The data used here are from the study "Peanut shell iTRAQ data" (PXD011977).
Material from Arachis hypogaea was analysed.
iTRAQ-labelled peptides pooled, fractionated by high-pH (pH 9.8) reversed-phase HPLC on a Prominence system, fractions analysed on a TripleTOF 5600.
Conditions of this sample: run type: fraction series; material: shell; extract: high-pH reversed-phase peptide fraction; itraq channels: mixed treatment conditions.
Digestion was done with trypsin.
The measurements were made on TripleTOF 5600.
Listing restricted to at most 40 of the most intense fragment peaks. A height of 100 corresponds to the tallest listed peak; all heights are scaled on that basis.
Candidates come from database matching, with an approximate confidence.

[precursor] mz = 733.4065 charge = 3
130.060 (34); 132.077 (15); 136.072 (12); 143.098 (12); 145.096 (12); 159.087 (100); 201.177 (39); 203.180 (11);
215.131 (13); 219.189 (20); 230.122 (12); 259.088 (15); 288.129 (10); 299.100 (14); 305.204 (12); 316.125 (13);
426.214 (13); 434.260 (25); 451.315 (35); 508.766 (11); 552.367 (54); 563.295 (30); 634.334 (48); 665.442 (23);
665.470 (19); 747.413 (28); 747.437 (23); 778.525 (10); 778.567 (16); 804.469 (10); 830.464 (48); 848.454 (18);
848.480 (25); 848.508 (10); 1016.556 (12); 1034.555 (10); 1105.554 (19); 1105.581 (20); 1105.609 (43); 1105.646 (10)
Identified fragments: y(1)+ (451.32) | y(2)+ (552.37) | y(3)+ (665.44) | y(4)+ (778.53) | b(1)+ (434.26) | b(2)+ (563.30) | b(3)+ (634.33) | b(4)+ (747.41) | b(5)+ (848.45) | b(6)+ (1034.56) | b(7)+ (1105.58) | b(5)-H2O+ (830.46) | b(6)-H2O+ (1016.56) | internal WE (316.13)
Proposed sequence: [iTRAQ8plex]-EEAITWAWELLTK[iTRAQ8plex]
Estimated probability: 99%
Monoisotopic mass: 2197.2244 Da
Error: -12.2 ppm
Share of listed intensity explained: 42%
Cleavages seen: 11 of 12
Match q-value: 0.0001